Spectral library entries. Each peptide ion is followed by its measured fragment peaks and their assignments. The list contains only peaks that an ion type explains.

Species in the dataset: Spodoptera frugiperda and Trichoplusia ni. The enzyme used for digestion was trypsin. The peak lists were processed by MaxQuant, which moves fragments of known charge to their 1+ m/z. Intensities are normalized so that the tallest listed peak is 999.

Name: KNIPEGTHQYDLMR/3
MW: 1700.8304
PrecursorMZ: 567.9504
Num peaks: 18
136.08 25 Y immonium
175.12 41 y1
226.12 46 b2-NH3
243.15 37 b2
339.20 37 b3-NH3
356.23 48 b3
419.24 99 y3
454.23 27 NIPE internal
560.77 91 y9^2
562.28 30 p-NH3^3
562.62 35 p-NH3^3+i
697.34 130 y5
730.35 51 y12^2
825.40 161 y6
962.45 67 y7
1120.52 40 y9
1328.60 74 y11-H2O
1346.62 999 y11
Confidence in the match: very high

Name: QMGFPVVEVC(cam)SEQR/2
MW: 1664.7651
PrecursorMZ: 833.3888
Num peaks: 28
120.08 100 F immonium
169.13 63 PV-CO internal
175.12 17 y1
197.13 41 PV internal
232.11 39 a2
242.10 26 b2-H2O
243.08 30 b2-NH3
260.11 72 b2
296.20 17 PVV internal
299.12 36 b3-H2O
300.10 25 b3-NH3
303.18 40 y2
317.13 97 b3
425.24 25 PVVE internal
436.20 28 a4
446.19 53 b4-H2O
447.17 28 b4-NH3
464.20 25 b4
519.25 17 y4
679.28 60 y5
778.35 83 y6
907.39 161 y7
1006.46 238 y8
1105.53 78 y9
1184.56 36 y10-H2O
1202.58 999 y10
1349.65 41 y11
1406.68 201 y12
Confidence in the match: very high

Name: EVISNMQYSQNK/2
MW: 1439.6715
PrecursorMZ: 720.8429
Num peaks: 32
129.10 46 y1-H2O
147.11 31 y1
201.12 673 a2
202.08 57 SN internal
211.11 109 b2-H2O
229.12 432 b2
260.11 42 MQ internal
261.16 138 y2
315.17 45 ISN internal
324.19 88 b3-H2O
333.12 45 SNM internal
342.20 49 b3
371.20 58 y3-H2O
372.19 68 y3-NH3
374.15 41 NMQ internal
389.21 66 y3
411.22 45 b4-H2O
461.18 51 SNMQ internal
476.25 371 y4
622.28 33 y5-NH3
639.31 375 y5
749.36 45 y6-H2O
750.34 150 y6-NH3
767.37 253 y6
898.41 318 y7
995.42 70 y8-NH3
1012.45 304 y8
1081.48 36 y9-H2O
1082.46 168 y9-NH3
1099.48 999 y9
1195.54 68 y10-NH3
1212.57 402 y10
Confidence in the match: very high

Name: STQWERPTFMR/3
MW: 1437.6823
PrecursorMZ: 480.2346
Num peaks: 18
120.08 39 F immonium
161.09 88 a2
171.08 68 b2-H2O
175.12 65 y1
189.09 83 b2
212.10 22 TQ-H2O internal
230.11 17 TQ internal
306.16 17 y2
459.74 17 y7-H2O^2
616.81 61 y9-H2O^2
651.33 143 y5
807.43 176 y6
919.44 22 y7-NH3
936.47 242 y7
1122.55 999 y8
1232.60 194 y9-H2O
1233.59 492 y9-NH3
1250.61 935 y9
Confidence in the match: very high

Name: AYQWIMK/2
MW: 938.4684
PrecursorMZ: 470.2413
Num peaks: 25
129.10 90 y1-H2O
130.09 77 y1-NH3
136.08 907 Y immonium
147.11 208 y1
207.11 999 a2
235.11 129 b2
260.14 37 y2-H2O
272.18 88 WI-CO internal
278.15 437 y2
287.15 85 QW-CO internal
292.13 109 YQ internal
300.17 90 WI internal
315.15 192 QW internal
363.17 72 b3
391.24 219 y3
428.23 188 QWI internal
478.21 84 YQW internal
549.25 39 b4
559.27 45 QWIM internal
577.32 384 y4
591.30 23 YQWI internal
688.35 524 y5-NH3
705.38 519 y5
851.41 46 y6-NH3
868.44 212 y6
Confidence in the match: very high